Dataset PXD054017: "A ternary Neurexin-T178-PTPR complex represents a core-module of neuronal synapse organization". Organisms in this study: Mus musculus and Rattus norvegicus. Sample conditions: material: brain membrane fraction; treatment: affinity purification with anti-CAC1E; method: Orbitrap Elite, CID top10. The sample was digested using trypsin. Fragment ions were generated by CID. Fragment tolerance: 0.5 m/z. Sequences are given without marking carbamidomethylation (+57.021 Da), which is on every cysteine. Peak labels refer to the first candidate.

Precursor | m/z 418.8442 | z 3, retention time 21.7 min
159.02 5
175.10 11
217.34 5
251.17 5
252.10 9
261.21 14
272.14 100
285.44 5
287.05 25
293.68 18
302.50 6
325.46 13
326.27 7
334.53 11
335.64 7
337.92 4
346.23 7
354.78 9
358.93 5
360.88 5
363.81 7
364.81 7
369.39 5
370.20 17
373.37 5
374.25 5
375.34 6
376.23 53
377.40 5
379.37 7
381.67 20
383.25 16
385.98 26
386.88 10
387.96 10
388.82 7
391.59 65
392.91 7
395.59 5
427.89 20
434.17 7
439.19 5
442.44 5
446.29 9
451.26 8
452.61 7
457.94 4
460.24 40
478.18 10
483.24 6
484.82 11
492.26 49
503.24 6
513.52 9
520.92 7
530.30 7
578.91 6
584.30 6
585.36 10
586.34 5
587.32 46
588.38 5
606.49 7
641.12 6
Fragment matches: immonium W (159.02), y1 (175.10), b4-H2O 2+ (252.10), b4 2+ (261.21), y2 (272.14), b5 2+ (334.53), y3-H2O (383.25), b6 2+ (427.89), b3 (434.17), b7 2+ (492.26), y4 (587.32), y4 13C (588.38)
Proposed peptide: [Formyl]-HHMSM[Oxidation]WEPR - 85%
Molecular formula: C53H75N17O15S2
Mass error: +3.0 ppm
Matched intensity: 34%
Bond coverage: 6 of 8
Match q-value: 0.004
Precursor neutral mass: 1253.511 Da
Residues whose order the peaks leave open: H1-M3